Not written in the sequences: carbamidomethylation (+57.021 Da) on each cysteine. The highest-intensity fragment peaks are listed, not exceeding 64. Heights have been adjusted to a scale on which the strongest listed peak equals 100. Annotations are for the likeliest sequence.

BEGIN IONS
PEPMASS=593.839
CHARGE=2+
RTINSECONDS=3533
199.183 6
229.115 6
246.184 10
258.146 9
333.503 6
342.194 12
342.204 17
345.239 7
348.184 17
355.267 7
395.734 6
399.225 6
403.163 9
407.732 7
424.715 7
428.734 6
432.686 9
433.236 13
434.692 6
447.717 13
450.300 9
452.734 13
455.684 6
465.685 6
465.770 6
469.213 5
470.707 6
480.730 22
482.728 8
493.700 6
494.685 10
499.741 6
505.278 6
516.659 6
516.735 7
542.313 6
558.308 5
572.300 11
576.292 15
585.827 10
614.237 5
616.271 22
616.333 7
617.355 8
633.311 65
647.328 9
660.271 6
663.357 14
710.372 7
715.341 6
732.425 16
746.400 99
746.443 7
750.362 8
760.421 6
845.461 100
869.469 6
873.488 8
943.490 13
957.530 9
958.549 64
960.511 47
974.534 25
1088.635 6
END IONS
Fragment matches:
m/z 348.184: y4
m/z 576.292: y6
m/z 633.311: y7
m/z 746.400: y8
m/z 845.461: y9
m/z 958.549: y10
m/z 229.115: b2
m/z 342.204: b3
Possible identities:
#1 EVLVLGLDGSGK: 0.90
Calculated mass: 1185.6605 Da | Share of listed intensity explained: 42% | Protein match: ADP ribosylation factor like GTPase 10 (ARL10, A0AAA9S951) | Position in protein: 79-90 | Neutral mass: 1185.663 Da | Residues the ladder does not order: E1-V2, L7-D8, G9-K12

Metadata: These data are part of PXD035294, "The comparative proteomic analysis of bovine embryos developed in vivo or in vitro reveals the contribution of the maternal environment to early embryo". Sample organism: Bos taurus. Peptides were produced with trypsin as the protease. Instrument = timsTOF.